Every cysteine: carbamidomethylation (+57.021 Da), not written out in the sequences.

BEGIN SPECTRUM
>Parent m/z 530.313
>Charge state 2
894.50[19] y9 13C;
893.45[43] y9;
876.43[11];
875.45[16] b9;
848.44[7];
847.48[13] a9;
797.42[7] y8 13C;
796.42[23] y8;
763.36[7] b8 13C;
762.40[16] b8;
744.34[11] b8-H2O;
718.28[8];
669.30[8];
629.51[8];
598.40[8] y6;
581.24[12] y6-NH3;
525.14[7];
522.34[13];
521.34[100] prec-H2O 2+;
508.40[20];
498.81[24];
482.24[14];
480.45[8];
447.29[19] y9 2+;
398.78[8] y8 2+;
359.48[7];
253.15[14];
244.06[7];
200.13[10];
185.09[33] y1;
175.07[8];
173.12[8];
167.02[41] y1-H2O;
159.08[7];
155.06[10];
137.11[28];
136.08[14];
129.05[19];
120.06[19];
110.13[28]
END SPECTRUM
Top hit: R(+10.01)PPTATAGLR(+10.01)
How sure: 99%
PTMs: a heavy SILAC label on R1 and a heavy SILAC label on R10 | From protein: RNA-binding protein MEX3D (MEX3D, Q86XN8) | Organism: Homo sapiens | Observed mass: 1058.611 Da | Residues whose order the peaks leave open: P3-T4, A5-G8

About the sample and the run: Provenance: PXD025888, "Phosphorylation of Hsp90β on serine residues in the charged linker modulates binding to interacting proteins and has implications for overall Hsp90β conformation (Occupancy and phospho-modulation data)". Species sampled: Homo sapiens. The instrument was Orbitrap Fusion. Expect fragment mass errors of up to 0.5 m/z.